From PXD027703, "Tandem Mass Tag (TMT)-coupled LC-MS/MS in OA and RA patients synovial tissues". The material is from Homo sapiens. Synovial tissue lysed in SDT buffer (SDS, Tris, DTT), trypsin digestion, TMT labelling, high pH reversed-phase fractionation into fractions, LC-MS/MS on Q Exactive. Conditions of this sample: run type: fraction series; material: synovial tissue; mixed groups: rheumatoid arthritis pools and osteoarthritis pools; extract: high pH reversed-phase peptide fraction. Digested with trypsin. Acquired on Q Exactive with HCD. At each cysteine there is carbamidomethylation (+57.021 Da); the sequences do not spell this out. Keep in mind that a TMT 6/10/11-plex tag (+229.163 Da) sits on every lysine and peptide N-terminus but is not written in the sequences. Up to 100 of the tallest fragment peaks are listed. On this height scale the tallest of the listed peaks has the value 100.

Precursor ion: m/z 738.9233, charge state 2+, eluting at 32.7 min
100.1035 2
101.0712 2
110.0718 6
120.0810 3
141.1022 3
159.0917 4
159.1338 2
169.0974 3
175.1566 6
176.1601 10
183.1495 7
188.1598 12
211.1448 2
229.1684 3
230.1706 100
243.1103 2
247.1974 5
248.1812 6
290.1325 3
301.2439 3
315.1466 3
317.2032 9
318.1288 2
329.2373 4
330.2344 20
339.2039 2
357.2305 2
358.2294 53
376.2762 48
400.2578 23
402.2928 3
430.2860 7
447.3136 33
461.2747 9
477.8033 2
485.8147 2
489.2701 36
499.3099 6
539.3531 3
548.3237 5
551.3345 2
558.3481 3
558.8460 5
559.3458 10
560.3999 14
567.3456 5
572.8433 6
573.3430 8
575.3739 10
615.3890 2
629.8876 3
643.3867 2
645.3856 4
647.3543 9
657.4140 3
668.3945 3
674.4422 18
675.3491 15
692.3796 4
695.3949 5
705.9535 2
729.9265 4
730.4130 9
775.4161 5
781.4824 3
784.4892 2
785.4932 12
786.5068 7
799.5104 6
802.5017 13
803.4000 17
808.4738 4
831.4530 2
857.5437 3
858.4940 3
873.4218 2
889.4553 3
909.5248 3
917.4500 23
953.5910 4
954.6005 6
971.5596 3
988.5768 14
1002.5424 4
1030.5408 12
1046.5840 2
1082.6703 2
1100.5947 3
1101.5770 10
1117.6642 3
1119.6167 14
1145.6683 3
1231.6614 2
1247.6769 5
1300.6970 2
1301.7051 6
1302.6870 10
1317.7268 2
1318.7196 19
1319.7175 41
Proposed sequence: QMWQNLAK [99%]
PTMs: only the fixed ones
Molecular formula: C61[13C]8H111N15[15N]2O16S
Precursor error: -0.3 ppm
Backbone bonds with an ion: 7 of 7
Protein's organism: Homo sapiens
Observed mass: 1475.832 Da
Specificity: one end was not made by the enzyme
Assigned peaks: {"101.0712": "immonium Q", "159.0917": "immonium W", "230.1706": "intact tag", "243.1103": "QN internal", "290.1325": "MW-CO internal", "315.1466": "WQ internal", "318.1288": "MW internal", "330.2344": "a_1", "358.2294": "b_1", "376.2762": "y_1", "430.2860": "y_2-NH3", "447.3136": "y_2", "461.2747": "a_2", "489.2701": "b_2", "560.3999": "y_3", "647.3543": "a_3", "657.4140": "y_4-NH3", "674.4422": "y_4", "675.3491": "b_3", "729.9265": "precursor-H2O++", "730.4130": "precursor-NH3++", "775.4161": "a_4", "802.5017": "y_5", "803.4000": "b_4", "889.4553": "a_5", "917.4500": "b_5", "971.5596": "y_6-NH3", "988.5768": "y_6", "1002.5424": "a_6", "1030.5408": "b_6", "1101.5770": "b_7", "1119.6167": "y_7"}